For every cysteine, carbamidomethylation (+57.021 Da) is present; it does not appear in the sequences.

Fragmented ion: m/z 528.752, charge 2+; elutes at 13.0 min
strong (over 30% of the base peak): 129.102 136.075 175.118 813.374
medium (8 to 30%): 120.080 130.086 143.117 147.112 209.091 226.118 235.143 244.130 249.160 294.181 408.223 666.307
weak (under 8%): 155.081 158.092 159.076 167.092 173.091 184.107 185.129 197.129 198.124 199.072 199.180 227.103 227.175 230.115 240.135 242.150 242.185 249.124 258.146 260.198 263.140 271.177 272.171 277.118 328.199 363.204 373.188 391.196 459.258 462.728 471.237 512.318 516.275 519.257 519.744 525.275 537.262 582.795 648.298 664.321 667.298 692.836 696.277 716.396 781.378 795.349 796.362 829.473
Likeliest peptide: DKFEENFK
Estimated confidence: almost certain
Formula: C48H69N11O16
Theoretical neutral mass: 1055.4924 Da
Assigned peaks: 120.080 immonium F, 129.102 y1-H2O, 130.086 y1-NH3, 147.112 y1, 226.118 b2-H2O, 227.103 b2-NH3, 244.130 b2, 294.181 y2, 363.204 a3, 373.188 b3-H2O, 391.196 b3, 408.223 y3, 462.728 y7-NH3++, 471.237 y7++, 519.257 y4-H2O, 519.744 parent-H2O++, 537.262 y4, 648.298 y5-H2O, 666.307 y5, 813.374 y6

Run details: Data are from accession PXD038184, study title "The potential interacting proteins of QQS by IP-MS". The sample comes from Arabidopsis thaliana. Experimental condition: material: anthers; time: flower stage 12-15; extract: immunoprecipitate. Digestion was done with trypsin. The peptide ions were fragmented by HCD; the mass spectrometer was LTQ.